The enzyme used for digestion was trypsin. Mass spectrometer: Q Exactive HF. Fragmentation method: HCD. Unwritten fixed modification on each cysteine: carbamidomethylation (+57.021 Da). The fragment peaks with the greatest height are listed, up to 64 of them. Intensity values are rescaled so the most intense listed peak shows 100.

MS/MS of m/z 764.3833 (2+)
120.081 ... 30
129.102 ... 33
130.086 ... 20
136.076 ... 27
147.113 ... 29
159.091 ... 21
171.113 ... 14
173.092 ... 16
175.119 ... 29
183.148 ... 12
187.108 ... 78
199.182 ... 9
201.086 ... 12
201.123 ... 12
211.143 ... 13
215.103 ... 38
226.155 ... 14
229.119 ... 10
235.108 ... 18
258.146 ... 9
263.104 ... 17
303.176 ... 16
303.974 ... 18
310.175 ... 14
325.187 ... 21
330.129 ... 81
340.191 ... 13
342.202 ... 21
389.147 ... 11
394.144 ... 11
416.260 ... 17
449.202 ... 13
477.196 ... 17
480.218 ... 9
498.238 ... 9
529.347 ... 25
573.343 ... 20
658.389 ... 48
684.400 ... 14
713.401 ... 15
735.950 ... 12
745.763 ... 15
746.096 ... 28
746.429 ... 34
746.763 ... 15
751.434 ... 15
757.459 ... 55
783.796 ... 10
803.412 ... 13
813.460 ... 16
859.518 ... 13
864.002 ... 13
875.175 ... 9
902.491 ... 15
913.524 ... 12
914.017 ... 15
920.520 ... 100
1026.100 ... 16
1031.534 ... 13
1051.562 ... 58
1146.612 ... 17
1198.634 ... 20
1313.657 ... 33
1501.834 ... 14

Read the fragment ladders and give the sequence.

The precursor at m/z 764.3833 with charge 2+ has a neutral mass of 1526.752 Da.

y ladder from the C-terminus, baseline water + proton = 19.018:
y1 175.119: +156.101 = R
y2 303.176: +128.057 = Q
y3 416.260: +113.084 = L/I
y4 529.347: +113.087 = L/I
y5 658.389: +129.042 = E
y6 757.459: +99.070 = V
y7 920.520: +163.061 = Y
y8 1051.562: +131.042 = M
y9 1198.634: +147.072 = F
y10 1313.657: +115.023 = D
From: last y ion; to: whole peptide (MH+); difference: 214.10 = tentatively D + V, order unknown

The b ions, taken from the N-terminus, build up from a proton (1.007):
b2 215.103: +214.096 = tentatively D + V, order unknown
b3 330.129: +115.026 = D
b4 477.196: +147.067 = F

So far the sequence reads (214.096 Da)DFMYVELLQR, with masses in place of the unread parts. I and L are not distinguished.

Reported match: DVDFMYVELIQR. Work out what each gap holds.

214.096 = DV (calculated 214.095)
Its calculated mass is 1526.744 Da, and the precursor gives 1526.752.

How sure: 0.99
Annotation: 175.12 y1, 303.18 y2, 416.26 y3, 529.35 y4, 658.39 y5, 757.46 y6, 920.52 y7, 1051.56 y8, 1198.63 y9, 1313.66 y10, 215.10 b2, 330.13 b3, 477.20 b4, 187.11 a2, 449.20 a4, 201.12 int VE-CO, 229.12 int VE, 235.11 int DF-CO, 263.10 int DF, 342.20 int VEL, 394.14 int DFM, 120.08 Imm-F, 136.08 Imm-Y